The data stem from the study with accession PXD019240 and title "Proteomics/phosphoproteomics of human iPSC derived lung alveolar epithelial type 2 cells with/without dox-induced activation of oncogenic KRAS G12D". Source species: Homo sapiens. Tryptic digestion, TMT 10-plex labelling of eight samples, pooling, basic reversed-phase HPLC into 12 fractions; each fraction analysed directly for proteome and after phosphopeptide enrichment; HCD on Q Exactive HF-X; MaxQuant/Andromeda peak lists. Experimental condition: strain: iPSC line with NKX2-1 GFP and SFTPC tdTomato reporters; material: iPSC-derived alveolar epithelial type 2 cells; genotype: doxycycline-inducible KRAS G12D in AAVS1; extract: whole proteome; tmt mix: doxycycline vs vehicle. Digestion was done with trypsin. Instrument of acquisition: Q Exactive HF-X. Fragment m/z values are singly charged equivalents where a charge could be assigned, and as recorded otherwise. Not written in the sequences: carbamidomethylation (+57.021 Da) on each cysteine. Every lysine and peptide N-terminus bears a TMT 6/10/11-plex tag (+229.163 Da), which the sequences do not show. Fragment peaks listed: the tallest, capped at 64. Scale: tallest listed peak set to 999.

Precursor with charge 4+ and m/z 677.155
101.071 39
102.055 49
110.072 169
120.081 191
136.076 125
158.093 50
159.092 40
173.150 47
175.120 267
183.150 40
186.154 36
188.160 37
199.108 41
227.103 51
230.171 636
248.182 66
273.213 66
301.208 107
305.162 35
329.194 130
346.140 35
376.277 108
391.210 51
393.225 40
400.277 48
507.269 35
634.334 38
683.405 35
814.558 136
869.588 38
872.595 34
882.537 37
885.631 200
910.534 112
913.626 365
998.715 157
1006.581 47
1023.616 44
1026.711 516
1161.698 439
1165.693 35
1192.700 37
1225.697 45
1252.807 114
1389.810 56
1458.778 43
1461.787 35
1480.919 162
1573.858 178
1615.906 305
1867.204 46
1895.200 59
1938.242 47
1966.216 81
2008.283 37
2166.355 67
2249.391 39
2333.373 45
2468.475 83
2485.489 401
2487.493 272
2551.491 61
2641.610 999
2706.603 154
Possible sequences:
#1 AVGKVIPELN[+0.9840]GKLTGM[+15.9949]AFR	secure
Modifications: deamidation on N10 and oxidation on M16 | Formula: C114[13C]12H212N27[15N]3O32S | Monoisotopic mass: 2704.5918 Da | Explained intensity: 52% | Backbone bonds with an ion: 12 of 18
Labelled peaks:
102.06,immonium E
120.08,immonium F
158.09,y1-NH3
175.12,y1
230.17,intact tag
273.21,a1
301.21,b1
305.16,y2-NH3
393.23,y3
400.28,b2
634.33,y6-CH4SO
814.56,b4
885.63,a5
913.63,b5
998.72,a6
1026.71,b6
1161.70,y9-CH4SO
1225.70,y9
1252.81,b8
1389.81,y11-CH4SO
1480.92,b10
1615.91,y13-CH4SO
1867.20,a12
1895.20,b12
2008.28,b13
2166.36,b15
2249.39,b16-CH4SO